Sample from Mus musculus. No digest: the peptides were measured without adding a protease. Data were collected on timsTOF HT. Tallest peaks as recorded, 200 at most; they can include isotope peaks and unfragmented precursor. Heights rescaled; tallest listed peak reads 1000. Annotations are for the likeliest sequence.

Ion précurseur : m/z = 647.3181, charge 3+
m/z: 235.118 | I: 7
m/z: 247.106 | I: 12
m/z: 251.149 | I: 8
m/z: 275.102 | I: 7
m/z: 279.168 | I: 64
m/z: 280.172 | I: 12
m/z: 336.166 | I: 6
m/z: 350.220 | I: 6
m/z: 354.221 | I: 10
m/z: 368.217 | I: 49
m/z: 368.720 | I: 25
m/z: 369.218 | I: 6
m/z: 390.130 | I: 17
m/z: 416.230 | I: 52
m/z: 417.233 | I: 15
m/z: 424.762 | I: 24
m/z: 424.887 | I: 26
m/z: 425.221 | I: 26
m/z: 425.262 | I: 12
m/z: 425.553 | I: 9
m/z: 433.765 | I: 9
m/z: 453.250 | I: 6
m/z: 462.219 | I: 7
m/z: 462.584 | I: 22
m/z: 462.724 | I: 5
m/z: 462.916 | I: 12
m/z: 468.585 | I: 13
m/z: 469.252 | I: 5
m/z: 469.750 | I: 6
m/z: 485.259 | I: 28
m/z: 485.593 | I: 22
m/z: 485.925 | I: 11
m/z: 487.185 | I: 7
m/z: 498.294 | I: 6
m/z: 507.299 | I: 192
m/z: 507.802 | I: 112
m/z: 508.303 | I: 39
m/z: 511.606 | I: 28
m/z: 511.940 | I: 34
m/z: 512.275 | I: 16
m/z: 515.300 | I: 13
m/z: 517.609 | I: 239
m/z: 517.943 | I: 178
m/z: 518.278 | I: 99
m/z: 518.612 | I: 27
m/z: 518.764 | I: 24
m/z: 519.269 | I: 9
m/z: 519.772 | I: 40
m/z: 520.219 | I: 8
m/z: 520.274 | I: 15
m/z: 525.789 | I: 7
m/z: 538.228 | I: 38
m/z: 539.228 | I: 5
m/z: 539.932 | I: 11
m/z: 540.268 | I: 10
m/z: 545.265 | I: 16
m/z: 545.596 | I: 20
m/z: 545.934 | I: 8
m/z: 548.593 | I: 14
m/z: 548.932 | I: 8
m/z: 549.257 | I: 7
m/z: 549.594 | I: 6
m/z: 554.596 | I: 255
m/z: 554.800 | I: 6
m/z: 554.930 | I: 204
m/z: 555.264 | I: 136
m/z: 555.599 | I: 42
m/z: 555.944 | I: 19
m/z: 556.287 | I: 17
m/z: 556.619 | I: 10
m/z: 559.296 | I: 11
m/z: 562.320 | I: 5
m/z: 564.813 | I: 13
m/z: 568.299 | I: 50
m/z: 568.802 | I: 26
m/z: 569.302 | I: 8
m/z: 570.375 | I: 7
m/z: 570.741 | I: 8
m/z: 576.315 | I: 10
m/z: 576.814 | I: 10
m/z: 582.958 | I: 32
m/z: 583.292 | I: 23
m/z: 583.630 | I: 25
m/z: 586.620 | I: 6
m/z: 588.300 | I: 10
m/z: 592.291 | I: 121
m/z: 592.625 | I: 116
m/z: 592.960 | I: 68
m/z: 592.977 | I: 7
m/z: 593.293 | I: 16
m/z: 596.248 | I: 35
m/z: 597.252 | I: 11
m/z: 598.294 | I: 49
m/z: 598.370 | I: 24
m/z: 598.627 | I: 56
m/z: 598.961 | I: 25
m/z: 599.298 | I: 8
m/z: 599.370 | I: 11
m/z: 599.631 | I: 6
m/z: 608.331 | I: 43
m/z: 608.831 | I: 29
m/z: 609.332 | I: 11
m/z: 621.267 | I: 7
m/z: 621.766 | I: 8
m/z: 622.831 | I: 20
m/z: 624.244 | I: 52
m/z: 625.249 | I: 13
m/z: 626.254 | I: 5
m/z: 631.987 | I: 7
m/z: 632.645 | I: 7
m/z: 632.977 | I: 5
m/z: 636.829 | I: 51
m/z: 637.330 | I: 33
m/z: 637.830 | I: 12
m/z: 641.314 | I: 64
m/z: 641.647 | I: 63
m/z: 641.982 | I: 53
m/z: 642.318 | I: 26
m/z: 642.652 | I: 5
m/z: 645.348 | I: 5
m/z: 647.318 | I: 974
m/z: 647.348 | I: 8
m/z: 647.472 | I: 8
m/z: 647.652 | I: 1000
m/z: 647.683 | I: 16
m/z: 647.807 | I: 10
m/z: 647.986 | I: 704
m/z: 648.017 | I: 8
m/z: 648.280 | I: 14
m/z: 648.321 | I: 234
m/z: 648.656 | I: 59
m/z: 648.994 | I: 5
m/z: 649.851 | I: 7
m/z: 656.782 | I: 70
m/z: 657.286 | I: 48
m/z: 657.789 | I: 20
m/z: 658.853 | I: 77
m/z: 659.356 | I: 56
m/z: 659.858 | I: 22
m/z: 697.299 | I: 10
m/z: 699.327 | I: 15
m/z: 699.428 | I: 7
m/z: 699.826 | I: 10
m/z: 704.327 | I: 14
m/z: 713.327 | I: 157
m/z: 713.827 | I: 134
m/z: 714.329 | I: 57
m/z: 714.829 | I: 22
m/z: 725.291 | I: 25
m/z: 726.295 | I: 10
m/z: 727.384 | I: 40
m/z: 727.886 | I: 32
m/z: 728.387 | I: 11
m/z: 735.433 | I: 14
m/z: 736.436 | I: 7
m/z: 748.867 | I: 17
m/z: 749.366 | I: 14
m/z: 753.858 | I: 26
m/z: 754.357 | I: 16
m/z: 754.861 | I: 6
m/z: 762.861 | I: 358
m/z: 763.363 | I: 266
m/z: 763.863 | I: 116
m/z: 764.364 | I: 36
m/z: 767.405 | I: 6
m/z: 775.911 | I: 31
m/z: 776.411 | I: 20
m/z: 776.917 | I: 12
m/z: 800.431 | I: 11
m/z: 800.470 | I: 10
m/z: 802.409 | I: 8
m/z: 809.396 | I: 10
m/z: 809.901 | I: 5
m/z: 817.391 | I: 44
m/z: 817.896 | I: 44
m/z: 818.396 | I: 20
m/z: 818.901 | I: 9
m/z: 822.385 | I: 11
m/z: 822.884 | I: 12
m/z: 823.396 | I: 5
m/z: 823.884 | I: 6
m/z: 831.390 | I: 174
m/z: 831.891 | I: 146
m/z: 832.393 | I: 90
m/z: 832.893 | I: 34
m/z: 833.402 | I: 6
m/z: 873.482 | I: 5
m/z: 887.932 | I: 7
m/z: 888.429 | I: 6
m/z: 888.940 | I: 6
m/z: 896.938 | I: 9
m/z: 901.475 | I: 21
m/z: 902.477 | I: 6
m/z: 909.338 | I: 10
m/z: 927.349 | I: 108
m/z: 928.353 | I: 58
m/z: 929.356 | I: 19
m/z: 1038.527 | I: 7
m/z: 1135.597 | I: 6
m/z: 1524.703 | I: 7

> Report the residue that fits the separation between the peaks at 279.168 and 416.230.
Peak-to-peak difference 137.062; matches histidine (H), residue mass 137.059.

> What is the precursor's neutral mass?
1938.932 Da, from (m/z − 1.00728) × 3.

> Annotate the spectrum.
279.168 y2, 416.230 y3, 515.300 y4, 699.428 y6, 800.470 y7, 507.299 y9²⁺, 564.813 y10²⁺, 608.331 y11²⁺, 658.853 y12²⁺, 727.384 y13²⁺, 775.911 y14²⁺, 517.609 y14³⁺, 275.102 b2, 390.130 b3, 487.185 b4, 624.244 b5, 725.291 b6, 927.349 b8, 570.741 b10²⁺, 621.267 b11²⁺, 656.782 b12²⁺, 713.327 b13²⁺, 1524.703 b14, 762.861 b14²⁺, 831.390 b15²⁺, 887.932 b16²⁺, 498.294 y9-H2O²⁺, 649.851 y12-H2O²⁺, 909.338 b8-H2O, 704.327 b13-H2O²⁺, 753.858 b14-H2O²⁺, 822.385 b15-H2O²⁺, 247.106 a2, 596.248 a5, 697.299 a6, 641.314 parent-H2O³⁺, 647.318 parent³⁺, 235.118 internal PH, 251.149 internal HL, 336.166 internal PHT, 350.220 internal IVH, 538.228 internal PHTSD, 280.172 y2 iso1, 417.233 y3 iso1, 507.802 y9²⁺ iso1, 508.303 y9²⁺ iso2, 517.943 y14³⁺ iso1, 518.278 y14³⁺ iso2, 518.612 y14³⁺ iso3, 539.228 internal PHTSD iso1, 597.252 a5 iso1, 608.831 y11²⁺ iso1, 609.332 y11²⁺ iso2, 621.766 b11²⁺ iso1, 625.249 b5 iso1, 626.254 b5 iso2, 641.647 parent-H2O³⁺ iso1, 641.982 parent-H2O³⁺ iso2, 642.318 parent-H2O³⁺ iso3, 647.652 parent³⁺ iso1, 647.986 parent³⁺ iso2, 648.321 parent³⁺ iso3, 657.286 b12²⁺ iso1, 657.789 b12²⁺ iso2, 659.356 y12²⁺ iso1, 659.858 y12²⁺ iso2, 713.827 b13²⁺ iso1, 714.329 b13²⁺ iso2, 714.829 b13²⁺ iso3, 726.295 b6 iso1, 727.886 y13²⁺ iso1, 728.387 y13²⁺ iso2, 754.357 b14-H2O²⁺ iso1, 754.861 b14-H2O²⁺ iso2, 763.363 b14²⁺ iso1, 763.863 b14²⁺ iso2, 764.364 b14²⁺ iso3, 776.411 y14²⁺ iso1, 776.917 y14²⁺ iso2, 822.884 b15-H2O²⁺ iso1, 831.891 b15²⁺ iso1, 832.393 b15²⁺ iso2, 832.893 b15²⁺ iso3, 888.429 b16²⁺ iso1, 928.353 b8 iso1, 929.356 b8 iso2

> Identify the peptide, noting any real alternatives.
(-17.03)-QYDPHTSDGRTAIVHLF (99%)